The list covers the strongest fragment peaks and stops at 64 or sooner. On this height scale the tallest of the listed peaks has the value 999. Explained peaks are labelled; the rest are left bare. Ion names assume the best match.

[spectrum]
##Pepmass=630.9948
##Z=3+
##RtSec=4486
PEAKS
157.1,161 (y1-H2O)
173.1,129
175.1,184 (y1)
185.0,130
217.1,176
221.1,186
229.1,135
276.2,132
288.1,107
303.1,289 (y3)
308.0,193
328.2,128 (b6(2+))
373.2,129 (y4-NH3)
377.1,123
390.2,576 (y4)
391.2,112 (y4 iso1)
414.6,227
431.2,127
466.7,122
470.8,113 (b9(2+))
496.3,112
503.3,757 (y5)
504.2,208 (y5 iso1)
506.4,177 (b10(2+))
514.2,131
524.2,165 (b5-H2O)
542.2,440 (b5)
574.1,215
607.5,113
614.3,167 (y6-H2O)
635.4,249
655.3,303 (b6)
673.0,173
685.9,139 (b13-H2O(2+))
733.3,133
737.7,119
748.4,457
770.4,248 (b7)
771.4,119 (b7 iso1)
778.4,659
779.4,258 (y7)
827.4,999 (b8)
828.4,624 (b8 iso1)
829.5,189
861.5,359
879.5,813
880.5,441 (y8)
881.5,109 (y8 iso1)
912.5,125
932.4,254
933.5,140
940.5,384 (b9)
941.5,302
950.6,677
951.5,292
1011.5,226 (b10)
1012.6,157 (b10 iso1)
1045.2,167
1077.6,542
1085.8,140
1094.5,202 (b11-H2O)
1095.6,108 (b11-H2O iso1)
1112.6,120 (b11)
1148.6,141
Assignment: HGISFIDGLATFQ(+0.98)ISGAR
Assignment confidence: 75%
Runners-up: HGISFIDGLATFQISGAR picked at isotope +1 10%
Organism: Homo sapiens

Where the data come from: Sample organism: Homo sapiens. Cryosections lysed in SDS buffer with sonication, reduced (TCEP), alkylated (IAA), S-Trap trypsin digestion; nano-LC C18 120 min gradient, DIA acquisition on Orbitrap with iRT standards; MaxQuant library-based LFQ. Sample details: material: skeletal muscle biopsy; clinical group: healthy (no neuromuscular disorder); extract: whole tissue protein lysate, tryptic digest. The enzyme used for digestion was trypsin. Instrument and fragmentation method: Orbitrap Fusion Lumos, HCD. Expect fragment mass errors of up to 0.5 m/z.